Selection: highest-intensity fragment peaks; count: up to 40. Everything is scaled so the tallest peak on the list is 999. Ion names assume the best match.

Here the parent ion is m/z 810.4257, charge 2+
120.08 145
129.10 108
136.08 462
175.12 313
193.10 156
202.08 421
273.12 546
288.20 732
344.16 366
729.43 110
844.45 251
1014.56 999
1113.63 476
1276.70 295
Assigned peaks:
1014.56  y10
288.20  y2
273.12  b3
1113.63  y11
136.08  imm(Y)
202.08  b2
344.16  b4
175.12  y1
1276.70  y12
844.45  y8
729.43  y7
Candidates: {"SNAAYVGIDAAIADIR": "99%"}
Modified residues: none
Molecular formula: C70H114N20O24
Theoretical neutral mass: 1618.8315 Da
Error: +3.3 ppm
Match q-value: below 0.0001
Precursor neutral mass: 1618.837 Da
Order not fixed by the main ion series: S1-N2, G7-I8, A10-D14

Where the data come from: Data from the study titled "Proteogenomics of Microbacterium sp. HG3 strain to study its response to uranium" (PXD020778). organism=Microbacterium sp. The sample: strain: HG3. Enzyme: trypsin. For these measurements the instrument was Q Exactive HF.